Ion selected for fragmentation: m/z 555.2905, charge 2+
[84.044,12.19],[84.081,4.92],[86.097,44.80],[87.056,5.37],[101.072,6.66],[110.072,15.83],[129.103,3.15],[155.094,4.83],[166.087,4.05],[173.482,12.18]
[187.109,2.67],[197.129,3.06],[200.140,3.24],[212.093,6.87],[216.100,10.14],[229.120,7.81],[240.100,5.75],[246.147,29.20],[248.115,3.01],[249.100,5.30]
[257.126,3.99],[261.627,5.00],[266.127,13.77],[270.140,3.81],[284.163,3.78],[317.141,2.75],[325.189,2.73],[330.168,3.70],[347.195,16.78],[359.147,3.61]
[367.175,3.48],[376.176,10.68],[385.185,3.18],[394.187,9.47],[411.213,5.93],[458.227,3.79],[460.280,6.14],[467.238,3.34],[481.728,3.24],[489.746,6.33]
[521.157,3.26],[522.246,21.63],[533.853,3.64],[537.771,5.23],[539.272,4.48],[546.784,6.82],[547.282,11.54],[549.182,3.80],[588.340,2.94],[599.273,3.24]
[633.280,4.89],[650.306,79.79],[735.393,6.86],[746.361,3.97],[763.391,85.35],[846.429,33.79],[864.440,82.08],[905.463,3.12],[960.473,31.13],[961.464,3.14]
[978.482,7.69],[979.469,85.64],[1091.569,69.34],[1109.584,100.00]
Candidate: HQQQQLTNL
Certainty: confident
Mods: none
Mass error: +3.5 ppm
Share of listed intensity explained: 71%
Bonds covered: 7 of 8
Source protein: Poly(U)-binding-splicing factor PUF60 (PUF60, Q9UHX1)
Organism: Homo sapiens
Measured neutral mass: 1108.566 Da
Ion assignments:
- y2, 246.147
- y3, 347.195
- y4, 460.280
- y5, 588.340
- b2, 266.127
- b3, 394.187
- b4, 522.246
- b4 2+, 261.627
- b5, 650.306
- b6, 763.391
- b7, 864.440
- b8, 978.482
- b8 2+, 489.746
- y2-NH3, 229.120
- y3-NH3, 330.168
- b2-H2O, 248.115
- b2-NH3, 249.100
- b3-H2O, 376.176
- b5-NH3, 633.280
- b5-NH3 2+, 317.141
- b6-NH3, 746.361
- b7-H2O, 846.429
- b8-H2O, 960.473
- b8-NH3, 961.464
- a6, 735.393
- p-NH3 2+, 546.784
- p, 1109.584
- TN internal, 216.100
- QQ internal, 257.126
- QQQ internal, 385.185
- immonium Q-NH3, 84.044
- immonium L/I, 86.097
- immonium N, 87.056
- immonium Q, 101.072
- immonium H, 110.072

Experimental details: The specimen is from Homo sapiens. Sample conditions: run type: fraction series; strain: SK-N-MC expressing HLA-A*02:01; material: cells; health: Ewing sarcoma; treatment: untreated; extract: HLA class I peptides (bb7.2 immunoprecipitation); fraction: 4. Measurement was carried out with no protease digestion. Run on Orbitrap Fusion.